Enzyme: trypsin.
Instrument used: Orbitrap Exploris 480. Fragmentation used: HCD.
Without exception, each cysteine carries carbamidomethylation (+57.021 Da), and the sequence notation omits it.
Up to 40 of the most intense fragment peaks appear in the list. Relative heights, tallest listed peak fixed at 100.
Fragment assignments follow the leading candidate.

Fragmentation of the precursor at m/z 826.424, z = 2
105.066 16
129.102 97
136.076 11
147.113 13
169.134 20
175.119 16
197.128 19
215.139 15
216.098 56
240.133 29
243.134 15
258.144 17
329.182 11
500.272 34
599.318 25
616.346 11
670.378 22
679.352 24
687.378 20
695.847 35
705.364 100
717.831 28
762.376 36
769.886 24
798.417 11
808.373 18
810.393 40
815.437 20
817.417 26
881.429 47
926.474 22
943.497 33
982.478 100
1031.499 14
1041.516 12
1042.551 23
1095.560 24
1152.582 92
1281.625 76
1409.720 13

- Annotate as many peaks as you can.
  175.119 = y1 +R, 679.352 = y6, 810.393 = y7 +M, 881.429 = y8 +A, 982.478 = y9 +T, 1095.560 = y10 +L, 1152.582 = y11 +G, 1281.625 = y12 +E, 1409.720 = y13 +K, 705.364 = y13++, 769.886 = y14++ +E, 243.134 = b2 +IE, 500.272 = b4 +KE, 670.378 = b6 +GL, 215.139 = a2, 817.417 = precursor-H2O++, 216.098 = int NT, 240.133 = int EK-H2O, 258.144 = int EK

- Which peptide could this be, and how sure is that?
  IEKEGLTAMANTAFR, probability 99%

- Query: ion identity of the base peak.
  m/z 705.364 is assigned as y13++, that is, the last 13 residues (KEGLTAMANTAFR), charge 2+.

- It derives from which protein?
  Fumarate hydratase class I (DWX27_11400, A0AAQ0LSI1, Bacteroides intestinalis), residues 43 to 57 (shared; other genes: 3).